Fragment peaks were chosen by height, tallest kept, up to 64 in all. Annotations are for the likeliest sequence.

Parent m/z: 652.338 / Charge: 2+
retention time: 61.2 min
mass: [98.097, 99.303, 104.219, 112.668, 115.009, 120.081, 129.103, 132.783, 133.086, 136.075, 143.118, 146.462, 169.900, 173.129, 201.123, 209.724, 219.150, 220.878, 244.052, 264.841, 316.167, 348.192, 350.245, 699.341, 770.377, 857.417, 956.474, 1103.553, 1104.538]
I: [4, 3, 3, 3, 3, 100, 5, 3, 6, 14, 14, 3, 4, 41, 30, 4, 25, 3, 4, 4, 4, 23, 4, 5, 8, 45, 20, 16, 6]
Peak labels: 699.341 y5; 770.377 y6 +A; 857.417 y7 +S; 956.474 y8 +V; 1103.553 y9 +F; 201.123 b2 +SL; 348.192 b3 +F; 173.129 a2; 120.081 immonium F
Shortlist:
1) SLFVSAFETFR, probability 99%
Modifications: none
Formula: C62H90N14O17
Monoisotopic mass: 1302.6608 Da
Matched intensity: 71%
Backbone bonds with an ion: 5 of 10
Source protein: Hydrogenase/urease maturation factor HypA (hypA, P0A0U4)
Protein's organism: Helicobacter pylori
Order not fixed by the main ion series: S1-L2, F7-R11

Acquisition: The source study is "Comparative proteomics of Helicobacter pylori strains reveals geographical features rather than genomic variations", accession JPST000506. Peptides were generated by digestion with trypsin.